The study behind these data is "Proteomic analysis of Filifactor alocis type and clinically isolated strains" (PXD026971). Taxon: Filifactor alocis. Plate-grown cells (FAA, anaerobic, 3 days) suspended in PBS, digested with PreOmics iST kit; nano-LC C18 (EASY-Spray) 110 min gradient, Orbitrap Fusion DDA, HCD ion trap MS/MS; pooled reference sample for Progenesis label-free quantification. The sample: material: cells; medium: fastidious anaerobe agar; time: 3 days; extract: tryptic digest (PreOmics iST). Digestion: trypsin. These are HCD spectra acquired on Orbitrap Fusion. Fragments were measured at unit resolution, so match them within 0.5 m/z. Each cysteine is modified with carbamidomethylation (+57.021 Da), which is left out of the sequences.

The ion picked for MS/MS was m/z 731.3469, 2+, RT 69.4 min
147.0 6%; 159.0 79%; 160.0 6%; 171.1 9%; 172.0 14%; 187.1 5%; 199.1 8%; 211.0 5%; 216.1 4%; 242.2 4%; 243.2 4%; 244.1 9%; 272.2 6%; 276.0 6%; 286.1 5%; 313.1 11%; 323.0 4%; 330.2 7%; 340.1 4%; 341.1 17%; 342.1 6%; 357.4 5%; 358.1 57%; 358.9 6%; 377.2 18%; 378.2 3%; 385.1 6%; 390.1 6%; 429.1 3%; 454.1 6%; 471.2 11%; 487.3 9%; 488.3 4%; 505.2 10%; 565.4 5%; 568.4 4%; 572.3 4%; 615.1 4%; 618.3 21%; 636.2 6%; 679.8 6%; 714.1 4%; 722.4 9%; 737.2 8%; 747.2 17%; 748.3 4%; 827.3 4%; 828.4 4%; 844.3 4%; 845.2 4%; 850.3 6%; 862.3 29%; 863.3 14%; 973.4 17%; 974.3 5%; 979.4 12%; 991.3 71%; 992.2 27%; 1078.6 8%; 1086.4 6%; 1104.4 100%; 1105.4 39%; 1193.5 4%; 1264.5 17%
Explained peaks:
147.0,y1 +K
276.0,y2 +E
377.2,y3 +T
505.2,y4 +Q
618.3,y5 +L
747.2,y6 +E
862.3,y7 +D
991.3,y8 +E
1104.4,y9 +L
172.0,b2 +NG
358.1,b3 +W
471.2,b4 +L
973.4,y8-18
1086.4,y9-18
340.1,b3-18
341.1,b3-17
454.1,b4-17
827.3,b7-17
330.2,a3
572.3,a5
487.3,y4-18 or y8-18^2
722.4,prec-18^2
159.0,W immonium
358.9,b3 iso1
378.2,y3 iso1
748.3,y6 iso1
863.3,y7 iso1
992.2,y8 iso1
1105.4,y9 iso1
First choice: NGWLEDELQTEK (0.99)
Formula: C63H96N16O24 | Calculated mass: 1460.6783 Da | Precursor error: +0.6 ppm | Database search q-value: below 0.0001 | From protein: LPXTG-motif cell wall anchor domain protein (HMPREF0389_01750, E8RK80) | Organism: Filifactor alocis | Neutral mass: 1460.679 Da | Order not fixed by the main ion series: N1-G2